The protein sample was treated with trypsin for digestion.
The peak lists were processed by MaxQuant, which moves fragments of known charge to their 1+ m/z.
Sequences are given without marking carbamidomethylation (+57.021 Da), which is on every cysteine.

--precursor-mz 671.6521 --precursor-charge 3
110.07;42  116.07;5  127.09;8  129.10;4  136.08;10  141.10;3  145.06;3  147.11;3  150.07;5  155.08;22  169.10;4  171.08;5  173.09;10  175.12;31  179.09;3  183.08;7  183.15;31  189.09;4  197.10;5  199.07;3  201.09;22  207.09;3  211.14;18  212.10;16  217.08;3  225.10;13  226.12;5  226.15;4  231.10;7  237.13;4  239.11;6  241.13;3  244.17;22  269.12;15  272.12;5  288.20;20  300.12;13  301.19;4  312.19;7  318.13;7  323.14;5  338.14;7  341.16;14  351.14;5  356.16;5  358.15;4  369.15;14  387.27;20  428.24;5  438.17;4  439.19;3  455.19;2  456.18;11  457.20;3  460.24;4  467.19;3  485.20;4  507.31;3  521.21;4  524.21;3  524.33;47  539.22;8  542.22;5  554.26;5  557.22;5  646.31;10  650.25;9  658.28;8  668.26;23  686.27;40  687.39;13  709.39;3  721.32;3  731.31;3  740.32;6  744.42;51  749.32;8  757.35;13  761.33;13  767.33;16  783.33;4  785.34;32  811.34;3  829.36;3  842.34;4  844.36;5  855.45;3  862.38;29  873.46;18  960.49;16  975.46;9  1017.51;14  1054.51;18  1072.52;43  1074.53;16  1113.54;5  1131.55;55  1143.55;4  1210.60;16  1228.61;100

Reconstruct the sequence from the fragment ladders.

Neutral mass 2011.934 Da (precursor m/z 671.6521, 3+).

Starting from water plus a proton (19.018), the y series reads from the C-terminus:
y1 175.12: +156.10 = R
y2 288.20: +113.08 = L/I
y3 387.27: +99.07 = V
y4 524.33: +137.06 = H
y5 687.39: +163.06 = Y
y6 744.42: +57.03 = G
y7 873.46: +129.04 = E
y8 960.49: +87.03 = S
y9 1017.51: +57.02 = G
y10 1074.53: +57.02 = G
y11 1131.55: +57.02 = G
y12 1228.61: +97.06 = P
From the final y ion to the whole peptide (MH+): 784.33 = a stretch that the mass alone does not identify

b series, N-terminal end first, starting from the mass of a proton (1.007):
b2 145.06: +144.05 = a gap, perhaps G + S
b4 369.15: +224.09 = a gap, perhaps H + S
b5 456.18: +87.03 = S
b7 686.27: +230.09 = a gap, perhaps E + T, or M + V
b8 785.34: +99.07 = V

So far the sequence reads {144.05}{224.09}S{230.09}VPGGGSEGYHVLR, with masses in place of the unread parts. Read L as L or I.

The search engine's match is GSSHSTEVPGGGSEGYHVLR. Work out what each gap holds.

The gap of 144.05 is GS, calculated 144.053.
The gap of 224.09 is SH, calculated 224.091.
The gap of 230.09 is TE, calculated 230.090.
The whole peptide comes to 2011.935 Da, against 2011.934 measured.

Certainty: firm, 99%
Explained peaks:
m/z 1228.61: y12
m/z 1131.55: y11
m/z 744.42: y6
m/z 524.33: y4
m/z 110.07: immonium H
m/z 686.27: b7
m/z 785.34: b8
m/z 175.12: y1
m/z 668.26: b7-H2O
m/z 155.08: internal-PG
m/z 288.20: y2
m/z 387.27: y3
m/z 873.46: y7
m/z 1074.53: y10
m/z 212.10: internal-PGG
m/z 960.49: y8
m/z 1210.60: y12-H2O
m/z 767.33: b8-H2O
m/z 269.12: internal-PGGG
m/z 369.15: b4
m/z 1017.51: y9
m/z 341.16: a4
m/z 757.35: a8
m/z 300.12: internal-STE-H2O
m/z 225.10: internal-SH
m/z 687.39: y5
m/z 456.18: b5
m/z 136.08: immonium Y
m/z 658.28: a7
m/z 539.22: b6-H2O
m/z 127.09: internal-PG-CO
m/z 231.10: internal-TE
m/z 318.13: internal-STE
m/z 356.16: internal-PGGGS
m/z 197.10: internal-SH-CO
m/z 351.14: b4-H2O
m/z 171.08: internal-ST-H2O
m/z 1113.54: y11-H2O
m/z 485.20: internal-PGGGSE
m/z 189.09: internal-ST
m/z 237.13: internal-HV
m/z 438.17: b5-H2O
m/z 358.15: internal-GYH
m/z 217.08: internal-SE
m/z 207.09: internal-SH-H2O
m/z 855.45: y7-H2O
m/z 145.06: b2
m/z 199.07: internal-SE-H2O
m/z 507.31: y4-NH3
m/z 455.19: internal-HSTE